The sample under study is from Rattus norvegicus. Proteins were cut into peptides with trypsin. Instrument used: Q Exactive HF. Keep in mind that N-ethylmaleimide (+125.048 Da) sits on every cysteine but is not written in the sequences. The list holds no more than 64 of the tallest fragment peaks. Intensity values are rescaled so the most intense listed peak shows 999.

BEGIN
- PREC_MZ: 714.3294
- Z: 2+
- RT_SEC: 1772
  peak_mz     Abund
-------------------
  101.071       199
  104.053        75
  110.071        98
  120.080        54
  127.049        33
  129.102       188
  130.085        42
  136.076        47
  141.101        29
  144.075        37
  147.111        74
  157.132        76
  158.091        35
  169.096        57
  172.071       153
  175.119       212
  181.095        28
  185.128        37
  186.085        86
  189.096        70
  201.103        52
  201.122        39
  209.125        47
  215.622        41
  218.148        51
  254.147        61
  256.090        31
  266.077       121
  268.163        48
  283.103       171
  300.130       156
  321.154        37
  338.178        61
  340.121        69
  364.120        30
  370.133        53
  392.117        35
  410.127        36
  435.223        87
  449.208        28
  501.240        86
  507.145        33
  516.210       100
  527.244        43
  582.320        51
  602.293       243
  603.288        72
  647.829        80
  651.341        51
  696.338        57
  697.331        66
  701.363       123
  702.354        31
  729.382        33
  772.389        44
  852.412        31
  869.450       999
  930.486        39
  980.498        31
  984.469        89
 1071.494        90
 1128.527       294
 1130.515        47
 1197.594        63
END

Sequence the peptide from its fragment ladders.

At charge 2+, a precursor m/z of 714.3294 gives a neutral mass of 1426.644 Da.

The y ions, taken from the C-terminus, build up from water plus a proton (19.018):
y1 175.119: +156.101 = R
y2 338.178: +163.059 = Y
y3 501.240: +163.062 = Y
y4 602.293: +101.053 = T
y5 701.363: +99.070 = V
y6 772.389: +71.026 = A
y7 869.450: +97.061 = P
y8 984.469: +115.019 = D
y9 1071.494: +87.025 = S
y10 1128.527: +57.033 = G
Subtracting the last y ion from MH+: 299.12 = a gap, not read here

The b series goes from the N-terminus, and its starting value is a proton (1.007):
b2 172.071: +171.064 = possibly G + N
b3 300.130: +128.059 = Q

Partial sequence: [171.064 Da]QGSDPAVTYYR.

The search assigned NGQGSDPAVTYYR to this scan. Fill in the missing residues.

Gap 171.064 -> NG (171.064)
Whole peptide: calculated 1426.648 Da, measured 1426.644.

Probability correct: 99%
Peak assignments:
101.071 Imm-Q
136.076 Imm-Y
141.101 int(PA-CO)
144.075 a2
158.091 y1-NH3
169.096 int(PA)
172.071 b2
175.119 y1
186.085 int(GQ)
201.122 int(VT)
268.163 int(PAV)
283.103 b3-NH3
300.130 b3
321.154 y2-NH3
338.178 y2
340.121 b4-NH3
435.223 y7(2+)
501.240 y3
527.244 y9-H2O(2+)
602.293 y4
701.363 y5
772.389 y6
852.412 y7-NH3
869.450 y7
984.469 y8
1071.494 y9
1128.527 y10